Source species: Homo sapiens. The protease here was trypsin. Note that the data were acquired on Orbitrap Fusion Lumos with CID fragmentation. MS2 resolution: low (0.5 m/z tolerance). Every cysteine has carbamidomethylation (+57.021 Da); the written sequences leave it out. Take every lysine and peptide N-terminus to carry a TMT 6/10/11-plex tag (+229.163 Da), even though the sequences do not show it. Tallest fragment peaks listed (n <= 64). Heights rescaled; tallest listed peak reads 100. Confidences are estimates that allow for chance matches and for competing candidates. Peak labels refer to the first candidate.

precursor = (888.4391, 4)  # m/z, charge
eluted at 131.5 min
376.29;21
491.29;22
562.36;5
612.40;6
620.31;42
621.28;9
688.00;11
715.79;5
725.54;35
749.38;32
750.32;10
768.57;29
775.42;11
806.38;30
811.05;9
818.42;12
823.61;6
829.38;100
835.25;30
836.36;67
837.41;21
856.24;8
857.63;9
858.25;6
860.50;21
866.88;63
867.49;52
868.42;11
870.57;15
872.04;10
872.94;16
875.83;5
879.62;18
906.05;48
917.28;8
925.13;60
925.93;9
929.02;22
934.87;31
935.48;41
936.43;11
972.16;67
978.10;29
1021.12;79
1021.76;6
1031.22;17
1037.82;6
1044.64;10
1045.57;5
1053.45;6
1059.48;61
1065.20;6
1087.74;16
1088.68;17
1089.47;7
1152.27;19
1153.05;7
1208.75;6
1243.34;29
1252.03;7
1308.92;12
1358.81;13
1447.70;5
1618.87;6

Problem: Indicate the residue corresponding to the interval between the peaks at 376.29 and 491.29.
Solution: For a gap of 115.00, the match is aspartate (D), with residue mass 115.03.

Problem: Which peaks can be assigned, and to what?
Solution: {"y1": 376.29, "y2": 491.29, "y3": 620.31, "y4": 749.38, "y5": 836.36, "y6": 935.48, "b7": 1044.64, "b11 2+": 775.42, "b12 2+": 811.05, "b13 2+": 867.49, "b14 2+": 925.13, "b16 2+": 1031.22, "b16 3+": 688.00, "b17 2+": 1087.74, "b17 3+": 725.54, "b18 2+": 1152.27, "b18 3+": 768.57, "b19 2+": 1208.75, "b20 2+": 1252.03, "b20 3+": 835.25, "b21 2+": 1308.92, "b21 3+": 872.94, "b22 3+": 906.05, "b23 3+": 934.87, "b24 3+": 978.10, "b25 3+": 1021.12, "b26 3+": 1059.48, "y5-H2O": 818.42, "b20-H2O 2+": 1243.34, "a5 or b19 3+": 806.38, "y3 iso1": 621.28, "y4 iso1": 750.32, "y5 iso1": 837.41, "y6 iso1": 936.43, "b7 iso1": 1045.57}

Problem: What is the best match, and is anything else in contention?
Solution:
1. NHSEHPLCSEEALDPDIELSLVSEEDK | confident, 99%

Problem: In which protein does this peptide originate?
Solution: Fanconi anemia group J protein (BRIP1, Q9BX63), residues 1087 to 1113.

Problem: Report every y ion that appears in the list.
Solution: y1, y2, y3, y4, y5 and y6.

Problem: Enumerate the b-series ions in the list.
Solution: b7, b11, b12, b13, b14, b16, b17, b18, b19, b20, b21, b22, b23, b24, b25 and b26.

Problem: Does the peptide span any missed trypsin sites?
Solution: No.